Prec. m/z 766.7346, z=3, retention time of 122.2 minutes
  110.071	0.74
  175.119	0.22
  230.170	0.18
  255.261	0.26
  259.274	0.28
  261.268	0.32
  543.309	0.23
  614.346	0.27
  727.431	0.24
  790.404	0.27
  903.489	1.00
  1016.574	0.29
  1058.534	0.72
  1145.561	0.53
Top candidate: (+229.16)-ANQALSEDSHILNVSSLDR
Confidence: almost certain
Could also be: none in contention
Chemical formula: C93[13C]4H161N28[15N]O35
Monoisotopic mass: 2297.1814 Da
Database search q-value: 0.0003
Protein: FHA domain-containing protein (MGAL_10B009428, A0A8B6FS94)
Protein positions: 1123-1141
Neutral mass: 2297.182 Da
Residues the ladder does not order: A1-Q3, S6-D8, N13-D18
Identified fragments: imm H 110.071 | y1+ 175.119 | cleaved tag 230.170 | b3+ 543.309 | b4+ 614.346 | b5+ 727.431 | y7+ 790.404 | y8+ 903.489 | y9+ 1016.574 | b8+ 1058.534 | b9+ 1145.561

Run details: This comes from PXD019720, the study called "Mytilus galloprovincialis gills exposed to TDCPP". The sample material stems from Mytilus galloprovincialis. The sample was digested using trypsin. The peptides were measured on LTQ Orbitrap Elite.